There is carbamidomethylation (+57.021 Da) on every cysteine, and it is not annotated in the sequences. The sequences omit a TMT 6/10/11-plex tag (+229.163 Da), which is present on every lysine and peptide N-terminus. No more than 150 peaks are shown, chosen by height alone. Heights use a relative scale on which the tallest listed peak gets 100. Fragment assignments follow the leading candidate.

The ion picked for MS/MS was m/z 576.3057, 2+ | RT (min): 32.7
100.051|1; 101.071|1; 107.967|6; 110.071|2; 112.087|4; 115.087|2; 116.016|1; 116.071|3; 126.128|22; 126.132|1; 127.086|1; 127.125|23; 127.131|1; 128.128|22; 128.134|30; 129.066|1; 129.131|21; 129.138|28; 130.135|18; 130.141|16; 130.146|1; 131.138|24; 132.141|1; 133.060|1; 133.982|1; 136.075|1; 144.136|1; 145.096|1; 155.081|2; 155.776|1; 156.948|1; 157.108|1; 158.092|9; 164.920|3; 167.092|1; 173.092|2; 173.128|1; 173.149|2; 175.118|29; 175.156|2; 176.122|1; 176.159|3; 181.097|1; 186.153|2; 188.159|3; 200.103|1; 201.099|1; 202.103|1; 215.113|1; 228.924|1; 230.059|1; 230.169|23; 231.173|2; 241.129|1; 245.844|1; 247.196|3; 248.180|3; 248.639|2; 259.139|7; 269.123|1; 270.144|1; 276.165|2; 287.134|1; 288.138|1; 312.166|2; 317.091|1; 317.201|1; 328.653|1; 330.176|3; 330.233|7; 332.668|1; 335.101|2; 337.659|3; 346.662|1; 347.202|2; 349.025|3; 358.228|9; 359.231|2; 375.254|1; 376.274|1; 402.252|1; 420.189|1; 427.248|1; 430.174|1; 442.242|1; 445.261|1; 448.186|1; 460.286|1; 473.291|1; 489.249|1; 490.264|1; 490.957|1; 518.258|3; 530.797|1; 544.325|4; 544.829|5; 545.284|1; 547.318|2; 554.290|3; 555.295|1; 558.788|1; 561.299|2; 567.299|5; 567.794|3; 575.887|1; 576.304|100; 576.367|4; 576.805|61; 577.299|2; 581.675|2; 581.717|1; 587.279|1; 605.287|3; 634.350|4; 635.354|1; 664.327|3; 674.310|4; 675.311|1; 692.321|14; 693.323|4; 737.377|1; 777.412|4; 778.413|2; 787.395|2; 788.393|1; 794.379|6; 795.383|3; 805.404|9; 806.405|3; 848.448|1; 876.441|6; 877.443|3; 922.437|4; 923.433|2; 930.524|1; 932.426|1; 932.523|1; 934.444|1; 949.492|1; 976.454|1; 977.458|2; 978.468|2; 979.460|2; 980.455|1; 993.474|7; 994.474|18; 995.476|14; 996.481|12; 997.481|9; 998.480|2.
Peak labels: 175.118: y1; 276.165: y2; 347.202: y3; 460.286: y4; 547.318: y5; 634.350: y6; 794.379: y7; 358.228: b1; 518.258: b2; 605.287: b3; 692.321: b4; 805.404: b5; 876.441: b6; 157.108: y1-H2O; 158.092: y1-NH3; 259.139: y2-NH3; 330.176: y3-NH3; 587.279: b3-H2O; 674.310: b4-H2O; 787.395: b5-H2O; 330.233: a1; 490.264: a2; 664.327: a4; 777.412: a5; 848.448: a6; 567.299: prec-H2O^2+; 576.304: prec^2+; 145.096: int AT-CO; 155.081: int AT-H2O; 173.092: int AT; 317.091: int CSS-H2O; 335.101: int CSS; 448.186: int CSSL; 101.071: imm(Q); 112.087: imm(R-NH3); 230.169: cleaved tag; 126.128: reporter ion; 126.132: reporter ion; 127.125: reporter ion; 127.131: reporter ion; 128.128: reporter ion; 128.134: reporter ion; 129.131: reporter ion; 129.138: reporter ion; 130.135: reporter ion; 130.141: reporter ion; 130.146: reporter ion; 131.138: reporter ion; 132.141: reporter ion iso1; 176.122: y1 iso1; 231.173: cleaved tag iso1; 359.231: b1 iso1; 576.805: prec^2+ iso1; 635.354: y6 iso1; 675.311: b4-H2O iso1; 693.323: b4 iso1; 778.413: a5 iso1; 788.393: b5-H2O iso1; 795.383: y7 iso1; 806.405: b5 iso1; 877.443: b6 iso1
Leading candidate: QCSSLATR
Conf.: 0.99
Lower-ranked matches: none found
PTMs: only the fixed ones | Formula: C43[13C]4H83N14[15N]O16S | Bonds covered: 7 of 7 | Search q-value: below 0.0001 | Taxon: Mus musculus | Measured neutral mass: 1150.597 Da

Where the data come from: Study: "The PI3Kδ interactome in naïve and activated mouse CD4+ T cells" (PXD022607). The sample under study is from Mus musculus. Experimental condition: material: CD4+ T cell blasts; extract: streptavidin affinity purification; mixed: p110δ-AviTag vs control pull-down, unstimulated vs TCR-stimulated. The digesting enzyme was trypsin. Measured on Q Exactive Plus (HCD).